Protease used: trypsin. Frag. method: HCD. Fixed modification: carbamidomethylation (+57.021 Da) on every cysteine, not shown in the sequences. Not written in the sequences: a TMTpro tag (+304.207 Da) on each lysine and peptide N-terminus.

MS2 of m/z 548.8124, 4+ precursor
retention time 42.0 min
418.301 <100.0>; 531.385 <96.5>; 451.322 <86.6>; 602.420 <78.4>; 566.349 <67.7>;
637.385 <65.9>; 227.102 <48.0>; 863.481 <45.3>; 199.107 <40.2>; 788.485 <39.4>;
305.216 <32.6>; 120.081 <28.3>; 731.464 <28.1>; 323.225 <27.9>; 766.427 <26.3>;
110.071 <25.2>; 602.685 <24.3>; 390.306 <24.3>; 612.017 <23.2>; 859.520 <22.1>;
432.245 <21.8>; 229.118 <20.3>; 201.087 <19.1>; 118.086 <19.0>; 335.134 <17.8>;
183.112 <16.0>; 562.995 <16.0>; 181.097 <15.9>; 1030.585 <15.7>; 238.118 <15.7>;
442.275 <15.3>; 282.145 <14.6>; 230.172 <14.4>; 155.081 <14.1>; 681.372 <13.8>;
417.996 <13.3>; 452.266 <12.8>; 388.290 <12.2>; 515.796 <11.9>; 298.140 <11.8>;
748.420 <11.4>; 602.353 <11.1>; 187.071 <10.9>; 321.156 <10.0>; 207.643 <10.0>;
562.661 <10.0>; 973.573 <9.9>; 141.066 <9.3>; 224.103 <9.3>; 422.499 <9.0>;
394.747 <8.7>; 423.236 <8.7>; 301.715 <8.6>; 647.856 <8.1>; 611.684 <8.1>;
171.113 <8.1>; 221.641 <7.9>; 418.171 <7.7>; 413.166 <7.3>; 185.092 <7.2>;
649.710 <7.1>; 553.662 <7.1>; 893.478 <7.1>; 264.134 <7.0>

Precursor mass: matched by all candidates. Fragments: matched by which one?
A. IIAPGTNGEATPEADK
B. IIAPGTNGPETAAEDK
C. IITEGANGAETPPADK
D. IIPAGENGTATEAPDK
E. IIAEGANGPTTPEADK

E fits best.

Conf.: good, 90%
Matched peaks:
155.08	GP internal
171.11	PT-CO internal
181.10	PT-H2O internal
187.07	EG internal
199.11	PT internal
201.09	AE internal
227.10	PE internal
298.14	PEA internal
305.22	intact tag
390.31	a1
413.17	PEAD internal
418.30	b1
423.24	y5-H2O²⁺
432.25	y5²⁺
451.32	y1
531.39	b2
566.35	y2
602.42	b3
637.39	y3
731.46	b4
748.42	y4-H2O
766.43	y4
788.49	b5
859.52	b6
863.48	y5
973.57	b7
1030.59	b8